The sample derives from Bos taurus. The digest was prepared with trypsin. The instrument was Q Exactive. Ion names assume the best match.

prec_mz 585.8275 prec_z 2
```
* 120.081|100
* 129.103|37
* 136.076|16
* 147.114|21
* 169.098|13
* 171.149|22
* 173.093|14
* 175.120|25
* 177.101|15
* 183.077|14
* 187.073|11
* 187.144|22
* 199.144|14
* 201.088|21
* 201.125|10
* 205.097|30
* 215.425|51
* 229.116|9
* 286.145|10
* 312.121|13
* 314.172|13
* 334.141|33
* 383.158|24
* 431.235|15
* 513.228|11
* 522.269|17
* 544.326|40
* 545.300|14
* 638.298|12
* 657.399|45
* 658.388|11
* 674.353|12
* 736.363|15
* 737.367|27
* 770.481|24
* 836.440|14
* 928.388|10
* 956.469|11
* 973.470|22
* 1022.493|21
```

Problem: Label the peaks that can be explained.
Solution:
* 657.399 = y5
* 544.326 = y4
* 175.120 = y1
* 383.158 = b4-H2O
* 770.481 = y6
* 201.088 = b2
* 431.235 = y3
* 183.077 = b2-H2O
* 173.093 = a2
* 312.121 = b3-H2O
* 314.172 = internal-EAL

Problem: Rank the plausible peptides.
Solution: EAEALLLQQR
Probability correct: 99%